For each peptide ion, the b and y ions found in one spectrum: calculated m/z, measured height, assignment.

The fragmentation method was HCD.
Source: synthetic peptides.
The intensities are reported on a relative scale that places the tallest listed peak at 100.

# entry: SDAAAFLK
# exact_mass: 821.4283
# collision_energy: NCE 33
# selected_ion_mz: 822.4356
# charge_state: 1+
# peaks
147.113[22] [y1] 203.066[7] [b2] 260.197[36] [y2]
274.103[52] [b3] 345.140[61] [b4] 407.265[63] [y3]
416.178[100] [b5] 478.302[30] [y4] 549.340[15] [y5]
563.246[48] [b6] 620.377[26] [y6] 676.330[8] [b7]
$$$$

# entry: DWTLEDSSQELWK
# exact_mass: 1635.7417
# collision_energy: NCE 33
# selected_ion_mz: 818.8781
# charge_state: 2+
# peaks
147.113[25] [y1] 302.114[100] [b2] 333.192[53] [y2]
403.161[57] [b3] 446.276[28] [y3] 516.245[4] [b4]
575.319[20] [y4] 645.288[4] [b5] 703.377[10] [y5]
790.409[18] [y6] 847.347[1] [b7] 877.441[37] [y7]
992.468[60] [y8] 1121.511[82] [y9] 1191.480[2] [b10]
1234.595[39] [y10] 1335.643[35] [y11]
$$$$

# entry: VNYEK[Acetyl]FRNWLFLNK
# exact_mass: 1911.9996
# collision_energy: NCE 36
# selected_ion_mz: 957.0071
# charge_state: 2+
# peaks
147.113[27] [y1] 214.119[54] [b2] 261.156[100] [y2]
374.240[30] [y3] 377.182[9] [b3] 521.308[25] [y4]
547.275[6] [b8++] 634.392[4] [y5] 640.315[8] [b9++]
979.500[22] [b7] 1090.616[8] [y8] 1093.542[41] [b8]
1237.684[6] [y9] 1279.622[25] [b9] 1392.706[37] [b10]
1407.790[7] [y10] 1539.774[24] [b11] 1699.896[7] [y12]
$$$$

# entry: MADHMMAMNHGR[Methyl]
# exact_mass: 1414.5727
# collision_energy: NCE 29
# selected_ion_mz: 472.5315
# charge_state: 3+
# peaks
189.135[50] [y1] 192.111[13] [y3++] 203.085[26] [b2]
246.156[49] [y2] 249.133[10] [y4++] 314.653[10] [y5++]
383.215[69] [y3] 415.692[14] [y7++] 455.171[35] [b4]
481.212[33] [y8++] 497.258[64] [y4] 549.741[63] [y9++]
586.211[37] [b5] 607.255[16] [y10++] 628.298[50] [y5]
642.773[61] [y11++] 699.336[100] [y6] 717.252[15] [b6]
788.289[56] [b7] 830.376[73] [y7] 961.417[35] [y8]
$$$$

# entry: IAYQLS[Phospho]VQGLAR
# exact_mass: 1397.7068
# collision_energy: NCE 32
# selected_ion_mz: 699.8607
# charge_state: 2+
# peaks
175.119[60] [y1] 185.128[67] [b2] 246.156[34] [y2]
348.192[22] [b3] 416.262[88] [y4] 476.250[29] [b4]
544.320[100] [y5] 607.800[20] [y10++] 643.389[42] [y6]
810.387[95] [y7] 923.471[34] [y8] 1214.593[29] [y10]
$$$$

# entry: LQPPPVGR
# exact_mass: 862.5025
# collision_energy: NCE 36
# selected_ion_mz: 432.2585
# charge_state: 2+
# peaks
175.119[9] [y1] 214.634[8] [y4++] 232.140[3] [y2]
242.150[13] [b2] 263.161[58] [y5++] 311.687[14] [y6++]
331.209[4] [y3] 428.262[53] [y4] 525.314[53] [y5]
622.367[100] [y6]
$$$$

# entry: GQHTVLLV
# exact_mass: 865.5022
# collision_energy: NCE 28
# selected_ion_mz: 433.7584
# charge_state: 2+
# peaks
118.086[56] [y1] 231.170[33] [y2] 318.677[5] [b6++]
323.146[5] [b3] 424.194[15] [b4] 523.262[30] [b5]
636.346[100] [b6] 749.430[30] [b7]
$$$$

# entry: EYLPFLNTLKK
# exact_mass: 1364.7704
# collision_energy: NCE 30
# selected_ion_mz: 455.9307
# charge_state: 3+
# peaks
147.113[10] [y1] 293.113[25] [b2] 302.195[5] [y5++]
358.737[3] [y6++] 406.197[9] [b3] 432.271[4] [y7++]
480.797[76] [y8++] 489.340[3] [y4] 503.250[6] [b4]
537.340[8] [y9++] 603.382[100] [y5] 650.318[13] [b5]
716.466[63] [y6] 863.535[32] [y7] 960.588[6] [y8]
$$$$

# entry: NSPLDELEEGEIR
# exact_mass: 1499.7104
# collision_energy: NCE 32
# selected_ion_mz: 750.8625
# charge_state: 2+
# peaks
175.119[11] [y1] 202.082[17] [b2] 288.203[25] [y2]
299.135[11] [b3] 412.219[2] [b4] 417.246[3] [y3]
474.267[27] [y4] 527.246[1] [b5] 603.310[34] [y5]
650.325[88] [y11++] 656.289[2] [b6] 693.841[6] [y12++]
732.352[56] [y6] 845.436[49] [y7] 974.479[39] [y8]
1089.506[100] [y9] 1202.590[35] [y10] 1299.643[47] [y11]
$$$$

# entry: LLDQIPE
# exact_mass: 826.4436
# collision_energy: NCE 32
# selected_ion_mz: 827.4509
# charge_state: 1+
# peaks
227.175[61] [b2] 245.113[51] [y2] 342.202[29] [b3]
358.197[6] [y3] 470.261[100] [b4] 583.345[22] [b5]
$$$$

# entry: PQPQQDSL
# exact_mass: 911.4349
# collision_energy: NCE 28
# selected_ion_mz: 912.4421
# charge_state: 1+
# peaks
226.119[13] [b2] 451.230[3] [b4] 462.219[7] [y4]
579.289[4] [b5] 590.278[3] [y5] 687.331[100] [y6]
694.315[6] [b6] 781.348[3] [b7]
$$$$